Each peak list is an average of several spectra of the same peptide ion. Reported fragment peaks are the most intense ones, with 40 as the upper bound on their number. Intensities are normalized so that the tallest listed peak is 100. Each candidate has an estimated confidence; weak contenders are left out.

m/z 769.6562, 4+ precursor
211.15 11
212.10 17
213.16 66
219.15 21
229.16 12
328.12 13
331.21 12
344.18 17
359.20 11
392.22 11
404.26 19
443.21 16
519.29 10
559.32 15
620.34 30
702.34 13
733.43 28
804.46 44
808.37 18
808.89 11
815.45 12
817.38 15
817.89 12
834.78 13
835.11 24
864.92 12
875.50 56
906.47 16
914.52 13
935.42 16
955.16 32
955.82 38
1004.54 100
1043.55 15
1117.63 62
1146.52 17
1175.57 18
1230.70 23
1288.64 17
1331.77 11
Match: IVFVDVRPDTMNIDETLIEAAITDKTR (confidence 0.60); IVFVDVRPDTMN[+0.9840]INETLIEAAITDKTR (confidence 0.20); IVFVDVRPDTMNIN[+0.9840]ETLIEAAITDKTR (confidence 0.10)
Fragment matches, taking the likeliest candidate:
  213.16 b2
  344.18 internal ETL
  404.26 y3
  519.29 y4
  559.32 y10^2+
  620.34 y5
  733.43 y6
  804.46 y7
  834.78 y22^3+
  835.11 y22^3+ isotope
  875.50 y8
  955.16 y25^3+
  1004.54 y9
  1117.63 y10
  1230.70 y11
  1331.77 y12

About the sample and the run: Sample organism: Escherichia coli. These are HCD spectra.